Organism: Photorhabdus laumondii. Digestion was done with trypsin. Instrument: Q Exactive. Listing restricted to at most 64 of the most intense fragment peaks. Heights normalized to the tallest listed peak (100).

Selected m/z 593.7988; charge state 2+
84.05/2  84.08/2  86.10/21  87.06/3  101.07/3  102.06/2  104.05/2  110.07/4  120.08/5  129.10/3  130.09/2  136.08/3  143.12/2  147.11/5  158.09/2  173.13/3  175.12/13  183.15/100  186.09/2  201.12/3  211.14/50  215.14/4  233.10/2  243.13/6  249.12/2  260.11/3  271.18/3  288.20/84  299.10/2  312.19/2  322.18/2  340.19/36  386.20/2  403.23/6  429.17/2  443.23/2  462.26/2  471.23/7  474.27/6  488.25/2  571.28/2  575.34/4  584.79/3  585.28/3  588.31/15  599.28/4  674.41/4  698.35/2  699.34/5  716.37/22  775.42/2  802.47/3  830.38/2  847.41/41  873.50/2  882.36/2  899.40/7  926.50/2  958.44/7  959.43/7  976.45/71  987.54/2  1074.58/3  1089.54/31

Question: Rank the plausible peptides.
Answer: PLEMQNADLR 0.99

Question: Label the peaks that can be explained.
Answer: 175.12: y1 +R | 288.20: y2 +L | 403.23: y3 +D | 474.27: y4 +A | 588.31: y5 +N | 716.37: y6 +Q | 847.41: y7 +M | 976.45: y8 +E | 1089.54: y9 +L | 211.14: b2 +PL | 340.19: b3 +E | 471.23: b4 +M | 599.28: b5 +Q | 899.40: b8 +NAD | 158.09: y1-NH3 | 271.18: y2-NH3 | 386.20: y3-NH3 | 571.28: y5-NH3 | 698.35: y6-H2O | 699.34: y6-NH3 | 830.38: y7-NH3 | 958.44: y8-H2O | 959.43: y8-NH3 | 322.18: b3-H2O | 183.15: a2 | 312.19: a3 | 443.23: a4 | 584.79: precursor-H2O++ | 585.28: precursor-NH3++ | 186.09: int NA | 215.14: int LE-CO | 243.13: int LE | 260.11: int MQ | 429.17: int QNAD | 84.05: imm. E-H2O | 86.10: imm. L/I | 87.06: imm. N | 101.07: imm. Q | 102.06: imm. E | 104.05: imm. M

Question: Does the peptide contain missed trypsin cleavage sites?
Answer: There are none.

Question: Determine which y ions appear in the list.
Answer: y1, y2, y3, y4, y5, y6, y7, y8 and y9.

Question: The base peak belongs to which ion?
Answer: The m/z 183.15 peak is a2, meaning the first 2 residues (PL), charge 1+, minus CO.